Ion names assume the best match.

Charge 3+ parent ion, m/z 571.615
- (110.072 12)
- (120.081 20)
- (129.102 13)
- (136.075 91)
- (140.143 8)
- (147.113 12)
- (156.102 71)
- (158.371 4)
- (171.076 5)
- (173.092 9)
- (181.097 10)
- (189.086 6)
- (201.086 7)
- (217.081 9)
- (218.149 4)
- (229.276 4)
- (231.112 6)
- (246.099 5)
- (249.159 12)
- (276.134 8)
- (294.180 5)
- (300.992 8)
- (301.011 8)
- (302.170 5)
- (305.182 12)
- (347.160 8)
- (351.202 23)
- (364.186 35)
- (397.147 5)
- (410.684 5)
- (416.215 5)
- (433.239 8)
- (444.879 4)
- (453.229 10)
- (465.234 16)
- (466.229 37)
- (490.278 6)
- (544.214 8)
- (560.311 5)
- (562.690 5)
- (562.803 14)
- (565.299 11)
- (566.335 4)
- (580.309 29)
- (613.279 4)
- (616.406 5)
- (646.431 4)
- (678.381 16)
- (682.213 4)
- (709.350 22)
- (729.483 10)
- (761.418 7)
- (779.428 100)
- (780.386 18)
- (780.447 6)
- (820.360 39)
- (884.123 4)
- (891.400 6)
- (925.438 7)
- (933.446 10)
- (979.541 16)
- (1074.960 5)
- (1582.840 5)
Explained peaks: y1 at 147.11 | y2 at 218.15 | y3 at 305.18 | y4 at 433.24 | y5 at 580.31 | y6 at 709.35 | y7 at 780.39 | b7 at 820.36 | b7++ at 410.68 | b8 at 933.45 | y1-H2O at 129.10 | y4-NH3 at 416.22 | a2 at 249.16 | HGSD internal at 397.15 | imm H at 110.07 | imm F at 120.08 | imm Y at 136.08
Leading candidate: LYFHGSDIAEFQSAK 99%
PTMs: none | Calculated mass: 1711.8206 Da | Neutral mass: 1711.823 Da | Peptide ends: one end was not made by the enzyme | Residues the ladder does not order: L1-D7

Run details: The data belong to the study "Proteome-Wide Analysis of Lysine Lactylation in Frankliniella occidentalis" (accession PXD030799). organism=Frankliniella sp. BIOUG14947-G11. Experimental condition: material: whole insect; extract: anti-lactyllysine immunoaffinity enrichment. Enzyme used for proteolysis: trypsin. Data were collected with HCD fragmentation on Q Exactive HF.